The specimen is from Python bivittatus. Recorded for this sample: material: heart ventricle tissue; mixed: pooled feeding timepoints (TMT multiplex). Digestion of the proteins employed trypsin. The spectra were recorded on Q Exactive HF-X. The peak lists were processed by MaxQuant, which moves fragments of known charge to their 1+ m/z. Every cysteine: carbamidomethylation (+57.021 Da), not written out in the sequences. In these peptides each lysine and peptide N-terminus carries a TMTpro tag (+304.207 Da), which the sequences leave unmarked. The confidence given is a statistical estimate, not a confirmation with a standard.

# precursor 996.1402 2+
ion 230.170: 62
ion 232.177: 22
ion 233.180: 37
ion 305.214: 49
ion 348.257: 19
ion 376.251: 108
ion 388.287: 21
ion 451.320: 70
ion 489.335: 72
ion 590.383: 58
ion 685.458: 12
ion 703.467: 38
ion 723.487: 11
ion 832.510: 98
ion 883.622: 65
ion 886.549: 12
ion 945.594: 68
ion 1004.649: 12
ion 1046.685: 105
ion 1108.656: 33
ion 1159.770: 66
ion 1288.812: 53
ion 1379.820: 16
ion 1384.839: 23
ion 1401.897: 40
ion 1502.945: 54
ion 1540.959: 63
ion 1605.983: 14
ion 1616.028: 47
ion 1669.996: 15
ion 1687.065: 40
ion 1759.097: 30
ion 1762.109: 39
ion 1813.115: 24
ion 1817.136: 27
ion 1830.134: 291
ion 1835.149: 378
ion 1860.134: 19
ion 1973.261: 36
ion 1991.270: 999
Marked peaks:
mz,ion
451.320,y(1)+
883.622,y(2)+
1046.685,y(3)+
1159.770,y(4)+
1288.812,y(5)+
1401.897,y(6)+
1502.945,y(7)+
1616.028,y(8)+
376.251,b(1)+
489.335,b(2)+
590.383,b(3)+
703.467,b(4)+
832.510,b(5)+
945.594,b(6)+
1108.656,b(7)+
1540.959,b(8)+
685.458,b(4)-H2O+
348.257,a(1)+
1991.270,prec+
305.214,tag ion
Best hit: ALTLEIYKK (0.99)
PTMs: only the fixed ones | Molecular formula: C75[13C]21H162N14[15N]6O23 | Mass error: +0.5 ppm | Matched intensity: 65% | Backbone bonds with an ion: 8 of 8 | Organism: Python bivittatus | Observed mass: 1990.266 Da